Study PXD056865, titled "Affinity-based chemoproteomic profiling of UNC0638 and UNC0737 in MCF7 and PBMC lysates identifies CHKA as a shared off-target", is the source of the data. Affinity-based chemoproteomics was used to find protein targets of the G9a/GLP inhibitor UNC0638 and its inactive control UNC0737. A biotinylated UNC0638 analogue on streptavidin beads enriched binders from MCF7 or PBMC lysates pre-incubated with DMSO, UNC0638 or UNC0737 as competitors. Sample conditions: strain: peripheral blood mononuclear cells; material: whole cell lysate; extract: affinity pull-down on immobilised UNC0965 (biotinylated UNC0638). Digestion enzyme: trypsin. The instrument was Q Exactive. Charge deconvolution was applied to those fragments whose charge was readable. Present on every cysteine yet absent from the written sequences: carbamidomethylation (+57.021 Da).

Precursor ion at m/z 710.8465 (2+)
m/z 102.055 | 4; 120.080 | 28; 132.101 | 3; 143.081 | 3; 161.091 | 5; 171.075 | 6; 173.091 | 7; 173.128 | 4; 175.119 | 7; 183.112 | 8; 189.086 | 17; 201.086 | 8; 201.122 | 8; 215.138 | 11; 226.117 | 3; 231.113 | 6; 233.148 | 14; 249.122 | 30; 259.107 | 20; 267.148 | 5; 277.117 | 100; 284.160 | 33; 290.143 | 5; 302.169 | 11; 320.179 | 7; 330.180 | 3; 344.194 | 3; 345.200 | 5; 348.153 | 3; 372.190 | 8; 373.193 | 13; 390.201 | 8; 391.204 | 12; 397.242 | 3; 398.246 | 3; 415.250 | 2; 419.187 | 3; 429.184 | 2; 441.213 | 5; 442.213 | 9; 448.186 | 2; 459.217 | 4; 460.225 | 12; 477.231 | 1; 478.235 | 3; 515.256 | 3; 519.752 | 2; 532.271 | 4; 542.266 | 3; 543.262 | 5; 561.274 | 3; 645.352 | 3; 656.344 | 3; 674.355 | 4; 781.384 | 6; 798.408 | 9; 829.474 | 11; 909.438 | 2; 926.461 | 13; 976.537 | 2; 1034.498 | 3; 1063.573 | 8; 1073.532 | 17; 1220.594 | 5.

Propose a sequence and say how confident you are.
AEFFQH[Oxidation]LIEDR, 0.90

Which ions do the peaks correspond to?
120.08 [immonium F], 1073.53 [y8], 926.46 [y7], 798.41 [y6], 201.09 [b2], 173.09 [a2], 175.12 [y1], 781.38 [y6-17], 1220.59 [y9], 290.14 [y2], 532.27 [y4], 102.06 [immonium E], 645.35 [y5], 419.19 [y3], 348.15 [b3], 542.27 [internal FQH[Oxidation]L], 909.44 [y7-17], 429.18 [internal FQH[Oxidation]]

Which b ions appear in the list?
b2 and b3.

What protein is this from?
Protein transport protein Sec24B (SEC24B, O95487), residues 1238 to 1248.

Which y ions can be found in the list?
y1, y2, y3, y4, y5, y6, y7, y8 and y9.

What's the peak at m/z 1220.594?
At m/z 1220.594: y9, corresponding to the last 9 residues (FFQHLIEDR), charge 1+.